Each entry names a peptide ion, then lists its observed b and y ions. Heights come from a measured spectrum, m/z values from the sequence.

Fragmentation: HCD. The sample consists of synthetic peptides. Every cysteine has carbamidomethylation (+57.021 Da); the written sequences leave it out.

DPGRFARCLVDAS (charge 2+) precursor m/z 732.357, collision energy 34
m/z = 674.843 i = 100 ion = y12^2+
m/z = 586.803 i = 32 ion = b10^2+
m/z = 644.315 i = 3 ion = b6
m/z = 644.317 i = 3 ion = b11^2+
m/z = 1038.504 i = 2 ion = y9
m/z = 626.317 i = 1 ion = y11^2+
m/z = 106.050 i = 1 ion = y1
m/z = 177.087 i = 1 ion = y2
m/z = 400.712 i = 1 ion = b7^2+
m/z = 213.087 i = 1 ion = b2
m/z = 891.435 i = 1 ion = y8
m/z = 391.182 i = 1 ion = y4
m/z = 597.806 i = 1 ion = y10^2+
m/z = 679.835 i = 1 ion = b12^2+
m/z = 1073.531 i = 1 ion = b9
m/z = 292.114 i = 1 ion = y3

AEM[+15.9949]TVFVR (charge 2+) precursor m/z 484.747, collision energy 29
m/z = 621.372 i = 100 ion = y5
m/z = 421.256 i = 96 ion = y3
m/z = 768.407 i = 64 ion = y6
m/z = 201.087 i = 60 ion = b2
m/z = 520.324 i = 48 ion = y4
m/z = 175.119 i = 27 ion = y1
m/z = 384.707 i = 20 ion = y6^2+
m/z = 274.187 i = 17 ion = y2
m/z = 348.122 i = 14 ion = b3
m/z = 449.170 i = 5 ion = b4
m/z = 449.229 i = 4 ion = y7^2+
m/z = 260.666 i = 2 ion = y4^2+
m/z = 897.450 i = 2 ion = y7
m/z = 548.238 i = 1 ion = b5
m/z = 311.190 i = 1 ion = y5^2+

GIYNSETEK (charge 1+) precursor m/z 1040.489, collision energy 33
m/z = 377.203 i = 100 ion = y3
m/z = 593.278 i = 90 ion = y5
m/z = 870.384 i = 84 ion = y7
m/z = 707.321 i = 65 ion = y6
m/z = 506.246 i = 40 ion = y4
m/z = 147.113 i = 22 ion = y1
m/z = 334.176 i = 21 ion = b3
m/z = 276.155 i = 20 ion = y2
m/z = 535.251 i = 16 ion = b5
m/z = 765.341 i = 10 ion = b7
m/z = 171.113 i = 10 ion = b2
m/z = 448.219 i = 8 ion = b4
m/z = 664.294 i = 7 ion = b6
m/z = 894.384 i = 7 ion = b8
m/z = 983.468 i = 4 ion = y8

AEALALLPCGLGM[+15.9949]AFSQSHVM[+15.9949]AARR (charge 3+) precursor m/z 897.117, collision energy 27
m/z = 1004.469 i = 100 ion = y18^2+
m/z = 1061.011 i = 25 ion = y19^2+
m/z = 569.329 i = 24 ion = b6
m/z = 1117.553 i = 19 ion = y20^2+
m/z = 272.124 i = 16 ion = b3
m/z = 456.245 i = 13 ion = b5
m/z = 1153.072 i = 12 ion = y21^2+
m/z = 682.413 i = 8 ion = b7
m/z = 385.208 i = 8 ion = b4
m/z = 201.087 i = 7 ion = b2
m/z = 175.119 i = 3 ion = y1
m/z = 790.875 i = 2 ion = y14^2+
m/z = 1245.132 i = 2 ion = y23^2+
m/z = 955.943 i = 2 ion = y17^2+
m/z = 1209.614 i = 2 ion = y22^2+
m/z = 875.927 i = 1 ion = y16^2+

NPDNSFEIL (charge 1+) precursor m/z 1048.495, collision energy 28
m/z = 804.316 i = 100 ion = b7
m/z = 917.400 i = 53 ion = b8
m/z = 528.205 i = 44 ion = b5
m/z = 441.173 i = 35 ion = b4
m/z = 327.130 i = 34 ion = b3
m/z = 675.273 i = 28 ion = b6
m/z = 934.452 i = 21 ion = y8
m/z = 212.103 i = 18 ion = b2
m/z = 245.186 i = 4 ion = y2
m/z = 521.297 i = 2 ion = y4
m/z = 132.102 i = 1 ion = y1

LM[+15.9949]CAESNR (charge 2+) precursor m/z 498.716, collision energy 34
m/z = 736.304 i = 100 ion = y6
m/z = 576.274 i = 26 ion = y5
m/z = 261.127 i = 16 ion = b2
m/z = 505.237 i = 14 ion = y4
m/z = 376.194 i = 14 ion = y3
m/z = 442.173 i = 13 ion = y7^2+
m/z = 883.340 i = 8 ion = y7
m/z = 175.119 i = 7 ion = y1
m/z = 421.157 i = 2 ion = b3
m/z = 368.656 i = 2 ion = y6^2+

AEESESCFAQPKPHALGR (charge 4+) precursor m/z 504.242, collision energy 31
m/z = 201.087 i = 100 ion = b2
m/z = 611.346 i = 100 ion = y11^2+
m/z = 734.878 i = 95 ion = y13^2+
m/z = 438.264 i = 92 ion = y8^2+
m/z = 537.812 i = 81 ion = y10^2+
m/z = 650.373 i = 65 ion = y6
m/z = 691.362 i = 54 ion = y12^2+
m/z = 490.254 i = 41 ion = y13^3+
m/z = 875.521 i = 37 ion = y8
m/z = 562.279 i = 24 ion = y15^3+
m/z = 325.690 i = 23 ion = y6^2+
m/z = 799.399 i = 22 ion = y14^2+
m/z = 461.243 i = 17 ion = y12^3+
m/z = 416.262 i = 15 ion = y4
m/z = 842.915 i = 15 ion = y15^2+
m/z = 502.293 i = 14 ion = y9^2+
m/z = 533.268 i = 12 ion = y14^3+
m/z = 407.900 i = 11 ion = y11^3+
m/z = 330.130 i = 11 ion = b3
m/z = 605.293 i = 9 ion = y16^3+
m/z = 345.224 i = 7 ion = y3
m/z = 389.738 i = 6 ion = y7^2+
m/z = 175.119 i = 5 ion = y1
m/z = 232.140 i = 5 ion = y2
m/z = 553.320 i = 5 ion = y5
m/z = 793.267 i = 5 ion = b7
m/z = 358.877 i = 4 ion = y10^3+
m/z = 277.164 i = 3 ion = y5^2+
m/z = 292.512 i = 3 ion = y8^3+
m/z = 778.468 i = 3 ion = y7
m/z = 633.236 i = 3 ion = b6
m/z = 546.204 i = 3 ion = b5
m/z = 417.162 i = 3 ion = b4
m/z = 1003.580 i = 2 ion = y9

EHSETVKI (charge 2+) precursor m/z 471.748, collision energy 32
m/z = 267.109 i = 100 ion = b2
m/z = 260.197 i = 86 ion = y2
m/z = 676.388 i = 61 ion = y6
m/z = 406.201 i = 38 ion = b7^2+
m/z = 584.231 i = 36 ion = b5
m/z = 683.299 i = 29 ion = b6
m/z = 132.102 i = 29 ion = y1
m/z = 407.227 i = 24 ion = y7^2+
m/z = 354.141 i = 19 ion = b3
m/z = 483.183 i = 17 ion = b4
m/z = 811.394 i = 11 ion = b7
m/z = 460.313 i = 9 ion = y4
m/z = 589.356 i = 7 ion = y5
m/z = 359.265 i = 4 ion = y3
m/z = 813.446 i = 3 ion = y7

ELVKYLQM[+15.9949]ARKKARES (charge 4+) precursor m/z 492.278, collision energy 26
m/z = 575.326 i = 100 ion = y14^3+
m/z = 542.303 i = 59 ion = y13^3+
m/z = 546.792 i = 42 ion = b9^2+
m/z = 546.801 i = 42 ion = y9^2+
m/z = 610.830 i = 31 ion = y10^2+
m/z = 499.605 i = 19 ion = y12^3+
m/z = 473.283 i = 17 ion = y8^2+
m/z = 748.904 i = 14 ion = y12^2+
m/z = 613.021 i = 13 ion = y15^3+
m/z = 243.134 i = 9 ion = b2
m/z = 445.250 i = 7 ion = y11^3+
m/z = 462.231 i = 6 ion = y4
m/z = 667.372 i = 4 ion = y11^2+
m/z = 407.556 i = 4 ion = y10^3+
m/z = 295.666 i = 4 ion = y5^2+
m/z = 364.870 i = 3 ion = y9^3+
m/z = 590.326 i = 2 ion = y5
m/z = 621.021 i = 2 ion = b15^3+
m/z = 437.764 i = 2 ion = y7^2+
m/z = 106.050 i = 1 ion = y1
m/z = 633.361 i = 1 ion = b5
m/z = 812.951 i = 1 ion = y13^2+
m/z = 373.726 i = 1 ion = b6^2+